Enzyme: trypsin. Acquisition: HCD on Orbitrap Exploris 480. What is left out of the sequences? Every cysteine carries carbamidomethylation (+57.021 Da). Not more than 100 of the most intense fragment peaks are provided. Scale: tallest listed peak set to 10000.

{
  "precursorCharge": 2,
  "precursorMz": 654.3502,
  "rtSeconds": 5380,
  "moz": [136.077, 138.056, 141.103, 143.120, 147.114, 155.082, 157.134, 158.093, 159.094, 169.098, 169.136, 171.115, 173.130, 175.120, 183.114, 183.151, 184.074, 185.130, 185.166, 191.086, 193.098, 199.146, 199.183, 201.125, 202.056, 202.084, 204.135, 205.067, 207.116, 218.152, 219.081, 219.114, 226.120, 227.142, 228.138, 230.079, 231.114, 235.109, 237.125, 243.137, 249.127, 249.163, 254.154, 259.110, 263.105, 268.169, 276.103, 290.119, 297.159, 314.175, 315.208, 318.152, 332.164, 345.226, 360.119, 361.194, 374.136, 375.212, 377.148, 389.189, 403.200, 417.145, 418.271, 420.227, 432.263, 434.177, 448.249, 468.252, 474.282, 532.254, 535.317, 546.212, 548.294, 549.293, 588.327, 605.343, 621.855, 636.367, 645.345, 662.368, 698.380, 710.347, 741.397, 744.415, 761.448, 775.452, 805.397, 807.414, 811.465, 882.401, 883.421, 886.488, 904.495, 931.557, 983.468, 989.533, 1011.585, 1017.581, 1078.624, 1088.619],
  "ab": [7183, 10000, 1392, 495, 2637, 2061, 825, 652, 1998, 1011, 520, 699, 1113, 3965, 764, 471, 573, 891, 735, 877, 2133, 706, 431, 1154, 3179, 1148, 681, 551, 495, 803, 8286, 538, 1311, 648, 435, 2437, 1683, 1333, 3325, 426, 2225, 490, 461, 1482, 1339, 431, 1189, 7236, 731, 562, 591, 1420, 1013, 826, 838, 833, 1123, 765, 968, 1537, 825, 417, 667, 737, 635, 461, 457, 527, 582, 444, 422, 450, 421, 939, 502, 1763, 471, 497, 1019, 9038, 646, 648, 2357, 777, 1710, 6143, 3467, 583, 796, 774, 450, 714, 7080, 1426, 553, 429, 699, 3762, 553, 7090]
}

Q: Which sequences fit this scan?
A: NDFGLVLTTEAK, probability 95%

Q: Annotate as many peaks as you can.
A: 147.11 is y1, 230.08 is b2, 741.40 is b7-H2O, 761.45 is y7, 931.56 is y9, 201.13 is y2-NH3, 202.08 is a2, 645.35 is precursor-H2O^2+, 377.15 is b3, 549.29 is y5, 360.12 is b3-NH3, 218.15 is y2, 744.42 is y7-NH3, 1078.62 is y10, 588.33 is y11-H2O^2+, 434.18 is b4, 448.25 is y4, 417.15 is b4-NH3
Probable second peptide in the scan: AM(ox)ALELGPYGIR [z=2] - 175.12 is y1, 219.08 is b2, 290.12 is b3, 345.23 is y3, 605.34 is y5, 662.37 is y6, 775.45 is y7, 904.50 is y8, 1017.58 is y9, 1088.62 is y10